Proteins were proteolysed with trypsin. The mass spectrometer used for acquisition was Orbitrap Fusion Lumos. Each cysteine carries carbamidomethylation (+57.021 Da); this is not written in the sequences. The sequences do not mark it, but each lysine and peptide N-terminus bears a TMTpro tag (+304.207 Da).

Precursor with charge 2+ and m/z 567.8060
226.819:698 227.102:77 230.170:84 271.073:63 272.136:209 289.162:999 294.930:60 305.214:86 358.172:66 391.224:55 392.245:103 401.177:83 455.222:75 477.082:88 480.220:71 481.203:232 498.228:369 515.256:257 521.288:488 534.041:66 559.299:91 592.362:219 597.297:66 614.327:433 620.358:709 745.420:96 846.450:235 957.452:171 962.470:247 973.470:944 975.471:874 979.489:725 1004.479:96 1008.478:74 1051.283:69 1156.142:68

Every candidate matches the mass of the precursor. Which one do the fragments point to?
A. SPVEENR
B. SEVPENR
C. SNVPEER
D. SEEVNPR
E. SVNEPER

Answer B: SEVPENR. Count of matched b and y ions: 3 for A, 7 for B, 1 for C, 3 for D and 1 for E.

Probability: 95%
Assigned peaks: 227.10: internal-PE; 272.14: y2-NH3; 289.16: y2; 305.21: tag ion; 392.25: b1; 401.18: y3-NH3; 498.23: y4-NH3; 515.26: y4; 521.29: b2; 559.30: precursor-NH3^2; 592.36: a3; 597.30: y5-NH3; 614.33: y5; 620.36: b3; 846.45: b5